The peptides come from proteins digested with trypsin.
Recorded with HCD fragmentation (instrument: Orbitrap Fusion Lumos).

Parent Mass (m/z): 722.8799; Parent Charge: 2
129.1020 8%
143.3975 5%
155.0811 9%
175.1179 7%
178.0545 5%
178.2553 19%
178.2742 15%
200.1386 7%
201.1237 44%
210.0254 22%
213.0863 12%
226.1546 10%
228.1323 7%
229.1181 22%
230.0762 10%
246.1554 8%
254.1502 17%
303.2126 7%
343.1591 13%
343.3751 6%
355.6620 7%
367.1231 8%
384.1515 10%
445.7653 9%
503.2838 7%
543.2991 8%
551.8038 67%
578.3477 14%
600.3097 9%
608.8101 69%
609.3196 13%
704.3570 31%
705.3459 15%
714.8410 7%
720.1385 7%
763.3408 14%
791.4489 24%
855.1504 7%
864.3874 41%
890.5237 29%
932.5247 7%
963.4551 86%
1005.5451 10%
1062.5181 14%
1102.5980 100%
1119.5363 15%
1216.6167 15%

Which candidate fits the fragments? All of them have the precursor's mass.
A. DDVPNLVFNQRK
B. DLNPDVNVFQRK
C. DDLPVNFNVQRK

B
Per candidate, the matched b and y ions number 2 for A, 11 for B and 2 for C.

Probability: 0.99
Matched peaks:
y_2: 303.2126
y_4: 578.3477
y_6: 791.4489
y_7: 890.5237
y_7++: 445.7653
y_8: 1005.5451
y_8++: 503.2838
y_9: 1102.5980
y_9++: 551.8038
b_2: 229.1181
b_3: 343.1591
y_1-H2O: 129.1020
y_9-NH3++: 543.2991
y_10-NH3++: 600.3097
a_2: 201.1237
internal-LN-CO: 200.1386
internal-PD: 213.0863
internal-LN: 228.1323